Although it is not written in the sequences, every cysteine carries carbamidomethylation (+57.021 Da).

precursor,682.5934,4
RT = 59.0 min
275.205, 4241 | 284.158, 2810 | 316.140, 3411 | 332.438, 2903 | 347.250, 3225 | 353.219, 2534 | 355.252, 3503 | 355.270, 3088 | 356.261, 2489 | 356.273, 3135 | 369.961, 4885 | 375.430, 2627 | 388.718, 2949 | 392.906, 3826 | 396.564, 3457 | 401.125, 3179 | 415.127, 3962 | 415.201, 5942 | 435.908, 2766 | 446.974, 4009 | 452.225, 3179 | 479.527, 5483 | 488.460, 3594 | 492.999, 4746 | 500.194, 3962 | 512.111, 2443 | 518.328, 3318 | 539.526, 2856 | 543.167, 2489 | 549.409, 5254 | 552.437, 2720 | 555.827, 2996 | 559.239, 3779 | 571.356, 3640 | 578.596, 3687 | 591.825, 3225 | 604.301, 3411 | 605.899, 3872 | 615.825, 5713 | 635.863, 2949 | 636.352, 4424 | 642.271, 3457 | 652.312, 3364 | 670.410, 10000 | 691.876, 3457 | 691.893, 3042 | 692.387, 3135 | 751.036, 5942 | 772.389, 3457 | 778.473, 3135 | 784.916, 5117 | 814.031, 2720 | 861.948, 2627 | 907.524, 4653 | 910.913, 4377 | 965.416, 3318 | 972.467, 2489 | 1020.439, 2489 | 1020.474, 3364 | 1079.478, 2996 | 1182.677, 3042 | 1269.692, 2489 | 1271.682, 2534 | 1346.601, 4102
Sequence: KLISEVDSDGDGEISFQEFLTAAKK 90%
Chemical formula: C120H191N29O43
Precursor error: -7.5 ppm
Explained intensity: 24%
Bonds covered: 11 of 24
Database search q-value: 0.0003
Protein: Calmodulin-like protein 5 (CALML5, Q9NZT1)
Precursor neutral mass: 2726.344 Da
Residues the ladder does not order: K1-I3, S4-E5, D7-D11, G12-E13, F16-Q17, F19-L20, T21-A23
Ions assigned: y2 (275.205); b3 (355.270); y5 (518.328); b5 (571.356); y10^2 (591.825); b6 (670.410); y12^2 (691.893); y7 (778.473); y14^2 (784.916); y16-18^2 (861.948); y8 (907.524); b17^2 (910.913); y19-18^2 (1020.474); y11 (1269.692)

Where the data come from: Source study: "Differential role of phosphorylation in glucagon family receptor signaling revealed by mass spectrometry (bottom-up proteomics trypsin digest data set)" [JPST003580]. The sample comes from Homo sapiens. Sample details: strain: FreeStyle 293-F; material: cells; treatment: vehicle (DMSO); time: 10 min. The peptides come from proteins digested with trypsin.